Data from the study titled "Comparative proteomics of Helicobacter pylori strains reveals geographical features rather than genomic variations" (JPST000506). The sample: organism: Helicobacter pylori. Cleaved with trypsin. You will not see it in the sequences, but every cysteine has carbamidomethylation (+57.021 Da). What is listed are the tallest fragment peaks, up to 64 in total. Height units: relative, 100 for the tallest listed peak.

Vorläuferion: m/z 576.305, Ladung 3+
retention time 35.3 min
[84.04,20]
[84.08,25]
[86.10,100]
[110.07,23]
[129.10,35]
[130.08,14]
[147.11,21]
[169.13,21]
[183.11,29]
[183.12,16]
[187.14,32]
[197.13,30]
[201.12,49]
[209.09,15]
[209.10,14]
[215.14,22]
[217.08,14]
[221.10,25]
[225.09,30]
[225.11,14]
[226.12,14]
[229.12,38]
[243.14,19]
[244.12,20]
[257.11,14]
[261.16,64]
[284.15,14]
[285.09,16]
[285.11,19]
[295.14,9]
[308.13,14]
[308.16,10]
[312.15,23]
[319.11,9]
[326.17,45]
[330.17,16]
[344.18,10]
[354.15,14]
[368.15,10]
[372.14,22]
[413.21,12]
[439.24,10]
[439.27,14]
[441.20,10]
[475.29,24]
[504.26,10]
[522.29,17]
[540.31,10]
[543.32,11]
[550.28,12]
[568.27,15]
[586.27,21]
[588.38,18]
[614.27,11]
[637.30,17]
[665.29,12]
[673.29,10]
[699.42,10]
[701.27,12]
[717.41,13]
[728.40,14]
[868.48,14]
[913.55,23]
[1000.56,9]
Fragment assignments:
- 147.11: y1 +K
- 261.16: y2 +N
- 475.29: y4 +TI
- 588.38: y5 +I
- 717.41: y6 +E
- 913.55: y8 +PV
- 1000.56: y9 +S
- 229.12: b2 +LD
- 330.17: b3 +T
- 312.15: b3-H2O
- 308.16: int PVE-H2O
- 326.17: int PVE
- 344.18: int EIT
- 413.21: int SPVE
- 86.10: imm(L/I)
- 110.07: imm(H)
Matches:
  LDTIM(+15.99)HSPVEITINK (90%)
Modifications: oxidation on M5
Chemical formula: C75H127N19O25S
Monoisotopic mass: 1725.8971 Da
Intensity explained: 35%
Bonds covered: 9 of 14
Measured neutral mass: 1725.893 Da